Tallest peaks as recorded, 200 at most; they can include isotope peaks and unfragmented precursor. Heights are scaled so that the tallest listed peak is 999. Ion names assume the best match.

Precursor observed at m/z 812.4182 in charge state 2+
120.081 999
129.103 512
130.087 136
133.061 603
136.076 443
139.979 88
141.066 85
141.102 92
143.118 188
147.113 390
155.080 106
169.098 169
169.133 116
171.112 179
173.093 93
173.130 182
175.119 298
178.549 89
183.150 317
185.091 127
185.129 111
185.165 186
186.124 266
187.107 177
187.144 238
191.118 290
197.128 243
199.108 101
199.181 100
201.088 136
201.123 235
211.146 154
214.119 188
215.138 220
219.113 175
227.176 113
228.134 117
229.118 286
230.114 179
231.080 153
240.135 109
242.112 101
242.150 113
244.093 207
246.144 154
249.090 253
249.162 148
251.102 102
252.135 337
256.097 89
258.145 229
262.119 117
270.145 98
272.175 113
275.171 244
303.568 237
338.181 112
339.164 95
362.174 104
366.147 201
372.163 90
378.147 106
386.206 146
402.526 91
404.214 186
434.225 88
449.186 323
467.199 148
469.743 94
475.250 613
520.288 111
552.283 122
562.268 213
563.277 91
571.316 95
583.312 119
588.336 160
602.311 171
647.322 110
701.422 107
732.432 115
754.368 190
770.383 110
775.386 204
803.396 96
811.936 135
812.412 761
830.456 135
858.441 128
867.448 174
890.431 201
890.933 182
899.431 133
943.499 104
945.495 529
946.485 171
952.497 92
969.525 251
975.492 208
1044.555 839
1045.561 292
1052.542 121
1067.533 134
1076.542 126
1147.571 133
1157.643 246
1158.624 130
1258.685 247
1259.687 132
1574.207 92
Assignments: 147.113: y1, 275.171: y2, 404.214: y3, 475.250: y4, 588.336: y5, 701.422: y6, 830.456: y7, 945.495: y8, 1044.555: y9, 1157.643: y10, 1258.685: y11, 219.113: b2, 366.147: b3, 467.199: b4, 129.103: y1-18, 130.087: y1-17, 258.145: y2-17, 386.206: y3-18, 571.316: y5-17, 449.186: b4-18, 562.268: b5-18, 191.118: a2, 362.174: int. M(ox)TL, 120.081: F immonium, 1045.561: y9 iso1, 1259.687: y11 iso1
Peptide: AFM(ox)TLVDELIAEQK (confident)
Error: -0.4 ppm
Intensity explained: 36%
Bonds covered: 12 of 13
Order not shown by the fragments: A1-F2

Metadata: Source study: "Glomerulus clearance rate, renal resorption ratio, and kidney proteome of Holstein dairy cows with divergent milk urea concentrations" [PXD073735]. Sampled organism(s): Bos taurus. Sample conditions: strain: German Holstein; material: kidney cortex and medulla; medium: total mixed ration, 15% crude protein. The proteins had been digested by trypsin. Mass spectrometer: Q Exactive HF.